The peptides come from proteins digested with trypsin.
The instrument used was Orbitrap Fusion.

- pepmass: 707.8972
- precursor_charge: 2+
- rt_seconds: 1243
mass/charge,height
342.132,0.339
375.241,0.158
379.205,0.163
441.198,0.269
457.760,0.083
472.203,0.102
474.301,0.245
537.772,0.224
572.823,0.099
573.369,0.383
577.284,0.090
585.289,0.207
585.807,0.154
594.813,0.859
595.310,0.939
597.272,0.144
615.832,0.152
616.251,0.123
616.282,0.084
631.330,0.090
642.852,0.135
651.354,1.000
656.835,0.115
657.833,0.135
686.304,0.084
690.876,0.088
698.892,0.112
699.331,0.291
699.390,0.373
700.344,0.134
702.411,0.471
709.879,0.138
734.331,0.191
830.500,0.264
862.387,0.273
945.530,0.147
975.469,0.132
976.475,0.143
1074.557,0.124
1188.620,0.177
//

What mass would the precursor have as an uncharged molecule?
The expression (m/z − 1.00728) × 2 evaluates to 1413.780 Da.

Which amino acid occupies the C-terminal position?
R, arginine.

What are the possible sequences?
ILNEDKEVVLSR [0.99]

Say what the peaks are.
{"472.203": "int LNED", "474.301": "y4", "573.369": "y5", "585.289": "b5", "585.807": "y10-H2O^2", "594.813": "y10^2", "595.310": "y10^2 iso1", "651.354": "y11^2", "698.892": "precursor-H2O^2", "699.390": "precursor-NH3^2", "702.411": "y6", "830.500": "y7", "945.530": "y8", "1188.620": "y10"}

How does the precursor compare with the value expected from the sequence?
The calculated m/z is 707.8986, so the error is -2.0 ppm.

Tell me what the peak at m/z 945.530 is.
Identity of m/z 945.530: y8 - the last 8 residues (DKEVVLSR), charge 1+.

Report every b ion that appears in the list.
b5.

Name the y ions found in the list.
y4, y5, y6, y7, y8, y10 and y11.